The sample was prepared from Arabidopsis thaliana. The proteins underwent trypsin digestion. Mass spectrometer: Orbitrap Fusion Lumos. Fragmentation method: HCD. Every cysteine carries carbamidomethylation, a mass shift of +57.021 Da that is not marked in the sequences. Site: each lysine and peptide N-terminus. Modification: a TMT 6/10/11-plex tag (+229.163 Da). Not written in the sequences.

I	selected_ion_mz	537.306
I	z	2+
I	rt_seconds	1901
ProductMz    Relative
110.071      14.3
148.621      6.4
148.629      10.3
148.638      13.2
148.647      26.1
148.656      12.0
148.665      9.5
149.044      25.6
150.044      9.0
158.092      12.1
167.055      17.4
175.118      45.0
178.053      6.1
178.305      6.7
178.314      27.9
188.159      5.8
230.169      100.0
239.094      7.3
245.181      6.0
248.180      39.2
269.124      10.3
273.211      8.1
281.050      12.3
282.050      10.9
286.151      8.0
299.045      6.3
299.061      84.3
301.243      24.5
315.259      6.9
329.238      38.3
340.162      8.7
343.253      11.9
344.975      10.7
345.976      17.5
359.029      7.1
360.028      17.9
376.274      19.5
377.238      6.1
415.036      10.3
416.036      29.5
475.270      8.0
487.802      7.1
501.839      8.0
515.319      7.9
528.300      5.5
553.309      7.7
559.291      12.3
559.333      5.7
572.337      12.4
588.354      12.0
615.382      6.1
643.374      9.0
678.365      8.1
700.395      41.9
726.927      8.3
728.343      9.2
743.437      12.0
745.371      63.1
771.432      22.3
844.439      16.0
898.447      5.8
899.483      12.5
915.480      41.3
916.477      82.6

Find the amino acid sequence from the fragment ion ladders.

Precursor (2+) at m/z 537.306: neutral mass 1072.597 Da.

Starting from water plus a proton (19.018), the y series reads from the C-terminus:
y1 175.118: +156.100 = R
y 559.291: +384.173 = an unresolved gap
y 745.371: +186.080 = W
Step from the last y ion to MH+: 328.23 = V with the terminal +229.16

Series: b; read from: N-terminus; start: a proton (1.007):
b1 329.238: +328.231 = V with the terminal +229.16
b2 515.319: +186.081 = W
b3 572.337: +57.018 = G
b4 643.374: +71.037 = A
b5 700.395: +57.021 = G
b6 771.432: +71.037 = A
b7 899.483: +128.051 = Q
From the final b ion to the full peptide (MH+, water subtracted): 156.11 = R

The matching peptide is VWGAGAQR; 1072.598 Da is its calculated mass.

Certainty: firm, 99%
Assigned peaks: 175.118 = y1 +R; 559.291 = y6; 745.371 = y7 +W; 329.238 = b1 +V; 515.319 = b2 +W; 572.337 = b3 +G; 643.374 = b4 +A; 700.395 = b5 +G; 771.432 = b6 +A; 899.483 = b7 +Q; 158.092 = y1-NH3; 286.151 = y2-NH3; 728.343 = y7-NH3; 301.243 = a1; 615.382 = a4; 743.437 = a6; 528.300 = p-H2O(2+); 230.169 = cleaved tag